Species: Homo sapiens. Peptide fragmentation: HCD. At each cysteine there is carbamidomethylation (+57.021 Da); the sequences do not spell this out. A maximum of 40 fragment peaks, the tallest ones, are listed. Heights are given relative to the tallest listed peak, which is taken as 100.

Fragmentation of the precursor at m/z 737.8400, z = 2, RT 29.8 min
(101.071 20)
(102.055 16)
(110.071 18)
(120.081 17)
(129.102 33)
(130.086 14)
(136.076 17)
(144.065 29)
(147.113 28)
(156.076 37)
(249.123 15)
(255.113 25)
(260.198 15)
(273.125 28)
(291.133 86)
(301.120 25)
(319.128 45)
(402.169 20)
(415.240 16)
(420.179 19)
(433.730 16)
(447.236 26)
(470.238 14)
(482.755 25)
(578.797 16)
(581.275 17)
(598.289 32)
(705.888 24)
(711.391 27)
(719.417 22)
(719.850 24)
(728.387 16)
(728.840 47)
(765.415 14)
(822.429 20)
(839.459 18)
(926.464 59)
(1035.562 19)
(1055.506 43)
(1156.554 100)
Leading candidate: [+42.0106]-EFTESQLQEGKH
Chance of being right: 0.99
Alternatives: none found
Monoisotopic mass: 1473.6736 Da
Error: -5.5 ppm
Explained intensity: 58%
Bonds covered: 6 of 11
Protein: Transgelin (TAGLN, Q01995)
Protein positions: 162-173
Species: Homo sapiens
Peak assignments:
  1156.554 y10
  291.133 a2
  926.464 y8
  728.840 p-H2O++
  319.128 b2
  1055.506 y9
  156.076 y1
  598.289 y5
  144.065 a1
  301.120 b2-H2O
  402.169 b3-H2O
  101.071 Imm-Q
  420.179 b3
  110.071 Imm-H
  120.081 Imm-F
  102.055 Imm-E
  249.123 internal FT
  470.238 y4